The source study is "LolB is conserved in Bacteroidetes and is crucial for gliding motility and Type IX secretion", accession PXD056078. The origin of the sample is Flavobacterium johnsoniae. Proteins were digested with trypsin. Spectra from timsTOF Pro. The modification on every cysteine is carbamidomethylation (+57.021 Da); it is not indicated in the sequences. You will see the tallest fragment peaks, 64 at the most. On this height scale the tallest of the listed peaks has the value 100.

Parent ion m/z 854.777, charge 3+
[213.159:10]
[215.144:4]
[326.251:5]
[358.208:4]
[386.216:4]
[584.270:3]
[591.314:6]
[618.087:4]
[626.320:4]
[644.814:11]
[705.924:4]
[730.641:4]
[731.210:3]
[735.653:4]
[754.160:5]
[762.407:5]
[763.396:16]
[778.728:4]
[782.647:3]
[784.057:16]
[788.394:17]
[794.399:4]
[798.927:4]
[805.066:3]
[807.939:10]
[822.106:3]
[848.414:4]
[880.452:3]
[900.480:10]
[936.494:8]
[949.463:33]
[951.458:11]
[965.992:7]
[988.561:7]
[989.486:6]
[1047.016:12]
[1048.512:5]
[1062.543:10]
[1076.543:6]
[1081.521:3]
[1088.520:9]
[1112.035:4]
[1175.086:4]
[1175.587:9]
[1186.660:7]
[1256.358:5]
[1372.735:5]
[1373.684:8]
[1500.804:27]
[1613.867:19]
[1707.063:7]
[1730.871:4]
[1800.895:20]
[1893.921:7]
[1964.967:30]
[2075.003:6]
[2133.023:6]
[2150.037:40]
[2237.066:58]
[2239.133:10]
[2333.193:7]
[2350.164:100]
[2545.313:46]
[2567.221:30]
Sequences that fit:
#1 IVLSGQYARPTDAQIN[Deamidated]AATSQTQK 0.90
PTMs: deamidation on N16; Molecular formula: C109H180N32O39; Cleavages seen: 13 of 23; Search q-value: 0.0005
Annotation:
b2: 213.16
y3-H2O: 358.21
y5: 591.31
internal PTDAQI: 626.32
y7: 763.40
y22^3: 784.06
b15-NH3^2: 798.93
b17^2: 900.48
y9: 949.46
b9: 988.56
y19^2: 1047.02
y10: 1062.54
y22^2: 1175.59
b11: 1186.66
b13: 1372.74
b15: 1613.87
y16: 1730.87
y18: 1964.97
y19-H2O: 2075.00
y20-NH3: 2133.02
y20: 2150.04
y21: 2237.07
y22: 2350.16